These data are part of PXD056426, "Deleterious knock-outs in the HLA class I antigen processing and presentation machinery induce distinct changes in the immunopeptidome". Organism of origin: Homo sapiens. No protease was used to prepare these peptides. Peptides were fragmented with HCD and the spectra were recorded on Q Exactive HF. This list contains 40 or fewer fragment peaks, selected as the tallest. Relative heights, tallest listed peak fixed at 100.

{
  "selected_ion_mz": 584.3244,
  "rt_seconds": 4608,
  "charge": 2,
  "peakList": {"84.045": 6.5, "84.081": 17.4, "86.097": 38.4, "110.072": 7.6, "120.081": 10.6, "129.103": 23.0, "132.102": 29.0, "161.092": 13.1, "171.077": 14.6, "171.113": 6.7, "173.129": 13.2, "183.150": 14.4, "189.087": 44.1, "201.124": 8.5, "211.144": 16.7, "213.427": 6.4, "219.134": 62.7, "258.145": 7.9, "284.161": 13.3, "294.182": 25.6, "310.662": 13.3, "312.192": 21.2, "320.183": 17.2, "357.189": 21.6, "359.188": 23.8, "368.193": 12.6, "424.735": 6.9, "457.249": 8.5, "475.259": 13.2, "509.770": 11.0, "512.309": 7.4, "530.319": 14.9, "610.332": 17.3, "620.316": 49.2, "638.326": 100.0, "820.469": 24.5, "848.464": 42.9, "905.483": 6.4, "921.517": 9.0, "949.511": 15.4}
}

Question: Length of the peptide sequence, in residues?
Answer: It has 11 residues.

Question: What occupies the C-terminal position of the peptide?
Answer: Leucine or isoleucine (L/I).

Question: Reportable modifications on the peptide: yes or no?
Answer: Nope.

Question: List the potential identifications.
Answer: REAPPSPLTSL, high, 99%

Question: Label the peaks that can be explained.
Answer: b6 at 638.326, y2 at 219.134, b6-H2O at 620.316, TS internal at 189.087, b8 at 848.464, imm. L/I at 86.097, y1 at 132.102, PLT-H2O internal at 294.182, a8 at 820.469, b7-H2O++ at 359.188, b3 at 357.189, PLT internal at 312.192, a6 at 610.332, y3 at 320.183, PL internal at 211.144, b9 at 949.511, y5 at 530.319, TS-H2O internal at 171.077, PL-CO internal at 183.150, b6-H2O++ at 310.662, b9++ at 475.259, TS-CO internal at 161.092, b7++ at 368.193, b10-H2O++ at 509.770, a9 at 921.517, y2-H2O at 201.124, y5-H2O at 512.309, b8++ at 424.735, imm. E-H2O at 84.045

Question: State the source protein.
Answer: EMILIN-3 (EMILIN3, Q9NT22), residues 287 to 297.

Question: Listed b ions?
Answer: b3, b6, b7, b8 and b9.

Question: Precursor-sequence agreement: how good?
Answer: Theoretical m/z 584.3220; mass error +4.0 ppm.